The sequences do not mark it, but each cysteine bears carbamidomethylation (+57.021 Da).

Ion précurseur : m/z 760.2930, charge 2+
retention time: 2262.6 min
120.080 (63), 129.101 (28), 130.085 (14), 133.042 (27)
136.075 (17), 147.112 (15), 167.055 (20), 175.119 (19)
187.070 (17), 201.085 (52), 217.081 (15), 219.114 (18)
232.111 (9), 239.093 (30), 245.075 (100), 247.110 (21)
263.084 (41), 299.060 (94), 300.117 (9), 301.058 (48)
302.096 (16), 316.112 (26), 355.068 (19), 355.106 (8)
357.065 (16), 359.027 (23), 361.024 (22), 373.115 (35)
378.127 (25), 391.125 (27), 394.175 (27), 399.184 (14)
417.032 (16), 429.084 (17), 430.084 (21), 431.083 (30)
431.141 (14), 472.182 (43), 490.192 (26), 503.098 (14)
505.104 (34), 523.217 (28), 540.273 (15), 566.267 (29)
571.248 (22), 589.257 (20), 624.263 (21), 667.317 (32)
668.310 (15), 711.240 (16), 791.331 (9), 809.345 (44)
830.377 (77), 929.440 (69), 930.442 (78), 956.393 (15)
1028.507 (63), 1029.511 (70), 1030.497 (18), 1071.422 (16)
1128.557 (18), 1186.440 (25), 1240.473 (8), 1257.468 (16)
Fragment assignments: 120.080 = Imm-F; 219.114 = a2; 245.075 = y2-H2O; 247.110 = b2; 263.084 = y2; 302.096 = internal DDA; 316.112 = y3-H2O; 378.127 = internal FDD; 394.175 = b3; 431.141 = y4-H2O; 523.217 = b4; 624.263 = b5; 711.240 = y6; 791.331 = b7-H2O; 809.345 = b7; 1240.473 = b11-NH3
Ranking:
1. M(+15.99)VFETGQFDDAED (99%)
Modifications: oxidation on M1; Theoretical neutral mass: 1518.5821 Da; Precursor error: -7.0 ppm; Bonds covered: 6 of 12; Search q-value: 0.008; Organism: Homo sapiens; Precursor neutral mass: 1518.571 Da; Residues the ladder does not order: M1-V2, G6-Q7, F8-A11, E12-D13

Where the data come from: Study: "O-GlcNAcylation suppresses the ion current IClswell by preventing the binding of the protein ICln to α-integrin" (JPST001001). organism=Homo sapiens. The study asks how O-GlcNAcylation of the protein ICln controls the swelling-activated chloride current IClswell and regulatory volume decrease in a human renal cell line. ICln was immunoprecipitated and the gel band analysed by mass spectrometry to find O-GlcNAcylated residues. The deposit holds a single immunoprecipitate band and its identification result. Protease: trypsin. The measurements were made on Q Exactive.